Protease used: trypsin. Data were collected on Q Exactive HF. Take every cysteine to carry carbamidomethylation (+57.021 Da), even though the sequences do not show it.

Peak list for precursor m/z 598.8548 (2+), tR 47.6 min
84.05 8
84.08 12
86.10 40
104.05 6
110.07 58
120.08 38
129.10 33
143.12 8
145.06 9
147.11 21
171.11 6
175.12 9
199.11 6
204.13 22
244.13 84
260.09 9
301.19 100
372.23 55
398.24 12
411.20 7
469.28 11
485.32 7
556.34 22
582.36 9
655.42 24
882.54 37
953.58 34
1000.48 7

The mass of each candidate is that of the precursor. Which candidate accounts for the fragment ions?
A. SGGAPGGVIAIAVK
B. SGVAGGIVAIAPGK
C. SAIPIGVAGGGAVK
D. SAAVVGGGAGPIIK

Option B: SGVAGGIVAIAPGK. For the b and y ions, the match counts are 2 for A, 11 for B, 1 for C and 2 for D.

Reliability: 99%
Interpreted peaks: 84.08 immonium K-NH3, 86.10 immonium L/I, 129.10 y1-H2O, 143.12 int. VA-CO, 145.06 b2, 147.11 y1, 171.11 int. VA, 204.13 y2, 244.13 b3, 301.19 y3, 372.23 y4, 411.20 b6-H2O, 485.32 y5, 556.34 y6, 655.42 y7, 882.54 y10, 953.58 y11